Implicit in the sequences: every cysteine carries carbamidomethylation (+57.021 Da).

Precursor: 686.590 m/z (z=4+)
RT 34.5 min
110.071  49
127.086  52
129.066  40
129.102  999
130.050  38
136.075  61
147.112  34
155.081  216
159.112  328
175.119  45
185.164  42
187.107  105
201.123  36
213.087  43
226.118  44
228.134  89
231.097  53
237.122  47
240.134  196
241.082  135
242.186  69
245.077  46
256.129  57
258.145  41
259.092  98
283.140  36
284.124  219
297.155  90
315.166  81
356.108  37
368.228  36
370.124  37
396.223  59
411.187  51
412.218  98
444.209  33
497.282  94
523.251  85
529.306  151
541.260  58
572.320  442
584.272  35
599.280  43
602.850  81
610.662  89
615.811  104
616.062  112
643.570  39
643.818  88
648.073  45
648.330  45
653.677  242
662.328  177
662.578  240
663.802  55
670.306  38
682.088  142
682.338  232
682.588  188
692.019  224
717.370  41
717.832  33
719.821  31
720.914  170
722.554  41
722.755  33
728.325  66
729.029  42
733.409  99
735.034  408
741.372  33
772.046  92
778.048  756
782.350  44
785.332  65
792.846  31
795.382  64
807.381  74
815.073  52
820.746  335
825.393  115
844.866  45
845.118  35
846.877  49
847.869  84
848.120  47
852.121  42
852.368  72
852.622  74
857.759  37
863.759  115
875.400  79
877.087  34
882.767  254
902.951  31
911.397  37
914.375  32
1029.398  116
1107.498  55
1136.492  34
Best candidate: PGEKEEDEDEQPRPIPFPRPQPR
Probability correct: 0.99
Not ruled out: none
Theoretical neutral mass: 2742.3362 Da | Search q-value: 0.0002
Assigned peaks: y1 at 175.119 | y4 at 497.282 | y10^2 at 602.850 | y13^3 at 529.306 | y14^3 at 572.320 | y15^3 at 610.662 | y16^3 at 653.677 | y17^3 at 692.019 | y18^3 at 735.034 | y19^3 at 778.048 | y20^3 at 820.746 | y20^4 at 615.811 | y21^3 at 863.759 | y21^4 at 648.073 | y22^3 at 882.767 | y22^4 at 662.328 | b2 at 155.081 | b3 at 284.124 | b4 at 412.218 | b5 at 541.260 | b6 at 670.306 | b7 at 785.332 | b8 at 914.375 | b9 at 1029.398 | b15^2 at 875.400 | y6-17 at 733.409 | y12-17^2 at 720.914 | b5-18 at 523.251 | a2 at 127.086 | a3 at 256.129 | parent-18^4 at 682.088 | parent-17^4 at 682.338 | int(QP) at 226.118 | int(EE-28) at 231.097 | int(EK-18) at 240.134 | int(EE-18) at 241.082 | int(ED) at 245.077 | int(EK) at 258.145 | int(EE) at 259.092 | int(GEK-18) at 297.155 | int(GEK) at 315.166 | int(GEKE) at 444.209 | y20^4 isotope at 616.062 | y21^4 isotope at 648.330 | y22^4 isotope at 662.578 | parent-17^4 isotope at 682.588

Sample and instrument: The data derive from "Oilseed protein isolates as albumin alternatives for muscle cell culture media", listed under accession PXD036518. Conditions of this sample: organism: Glycine max; material: soybean protein isolate; extract: alkaline extraction, acid precipitation, soluble at pH 7.2, ultrafiltration 3 kDa. Cleaved with trypsin. The mass spectrometer used was Orbitrap Exploris 480, with HCD as the fragmentation method.